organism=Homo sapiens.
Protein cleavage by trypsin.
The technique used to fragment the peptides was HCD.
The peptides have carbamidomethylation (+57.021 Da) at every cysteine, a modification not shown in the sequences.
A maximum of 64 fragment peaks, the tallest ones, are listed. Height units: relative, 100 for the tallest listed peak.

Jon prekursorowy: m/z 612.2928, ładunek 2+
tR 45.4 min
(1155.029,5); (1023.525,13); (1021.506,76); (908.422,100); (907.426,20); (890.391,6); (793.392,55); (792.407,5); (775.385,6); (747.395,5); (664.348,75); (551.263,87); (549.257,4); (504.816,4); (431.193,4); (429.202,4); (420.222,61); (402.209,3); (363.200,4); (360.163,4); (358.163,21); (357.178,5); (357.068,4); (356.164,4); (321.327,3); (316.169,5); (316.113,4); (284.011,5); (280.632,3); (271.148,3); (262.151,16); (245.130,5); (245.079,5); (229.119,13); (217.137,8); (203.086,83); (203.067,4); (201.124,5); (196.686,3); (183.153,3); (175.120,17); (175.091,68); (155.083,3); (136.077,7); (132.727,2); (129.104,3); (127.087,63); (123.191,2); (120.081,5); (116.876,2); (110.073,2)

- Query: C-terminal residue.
  Arginine, written R.

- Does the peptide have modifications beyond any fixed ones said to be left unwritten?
  Yes, the peptide carries deamidation on Q5.

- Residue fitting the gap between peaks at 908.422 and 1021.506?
  The separation is 113.084, consistent with leucine or isoleucine (L/I) at residue mass 113.084.

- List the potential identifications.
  {"AMLDQ[Deamidated]LMGTSR": "99%"}

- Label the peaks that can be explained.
  175.091 is a2, 175.120 is y1, 201.124 is int. LD-28, 203.086 is b2, 229.119 is int. LD, 245.079 is int. DQ[Deamidated], 262.151 is y2, 316.169 is b3, 358.163 is int. LDQ[Deamidated], 360.163 is int. MLD, 363.200 is y3, 402.209 is y4-18, 420.222 is y4, 431.193 is b4, 551.263 is y5, 664.348 is y6, 775.385 is y7-18, 793.392 is y7, 908.422 is y8, 1021.506 is y9

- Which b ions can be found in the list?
  b2, b3 and b4.

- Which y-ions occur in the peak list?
  y1, y2, y3, y4, y5, y6, y7, y8 and y9.

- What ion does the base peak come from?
  m/z: 908.422 | Ion: y8 | Description: the last 8 residues (DQLMGTSR), charge 1+

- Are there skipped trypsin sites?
  Zero missed sites.